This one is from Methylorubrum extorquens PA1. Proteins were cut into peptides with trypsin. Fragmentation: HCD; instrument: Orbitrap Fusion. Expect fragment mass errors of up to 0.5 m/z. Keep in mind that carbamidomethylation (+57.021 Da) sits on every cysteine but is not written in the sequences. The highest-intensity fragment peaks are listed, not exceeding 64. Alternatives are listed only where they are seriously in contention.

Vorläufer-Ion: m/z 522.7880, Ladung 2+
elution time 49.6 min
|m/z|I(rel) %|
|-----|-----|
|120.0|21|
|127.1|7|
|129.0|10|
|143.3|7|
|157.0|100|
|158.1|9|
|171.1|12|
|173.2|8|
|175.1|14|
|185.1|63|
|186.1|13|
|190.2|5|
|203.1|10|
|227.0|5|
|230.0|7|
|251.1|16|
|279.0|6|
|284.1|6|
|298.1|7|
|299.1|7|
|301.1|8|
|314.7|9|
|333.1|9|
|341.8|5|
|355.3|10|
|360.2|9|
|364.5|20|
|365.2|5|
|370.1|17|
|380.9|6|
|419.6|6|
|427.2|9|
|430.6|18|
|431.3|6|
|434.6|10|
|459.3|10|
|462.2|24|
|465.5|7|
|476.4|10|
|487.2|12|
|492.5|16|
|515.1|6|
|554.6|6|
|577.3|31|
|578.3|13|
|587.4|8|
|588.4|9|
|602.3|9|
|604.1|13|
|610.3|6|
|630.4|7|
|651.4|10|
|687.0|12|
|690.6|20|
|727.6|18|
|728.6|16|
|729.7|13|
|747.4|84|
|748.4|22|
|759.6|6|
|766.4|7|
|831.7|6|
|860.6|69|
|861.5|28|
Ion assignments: 175.1 (y1), 333.1 (y3), 462.2 (y4), 577.3 (y5), 690.6 (y6), 747.4 (y7), 860.6 (y8), 185.1 (b2), 298.1 (b3), 355.3 (b4), 157.0 (a2), 578.3 (y5 isotope), 748.4 (y7 isotope), 861.5 (y8 isotope)
Putative peptide: AILGLDEGTR
Estimated confidence: 99%
Next best: none
PTMs: none; Molecular formula: C44H77N13O16; Calculated monoisotopic mass: 1043.5611 Da; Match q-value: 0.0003; Organism: Methylorubrum extorquens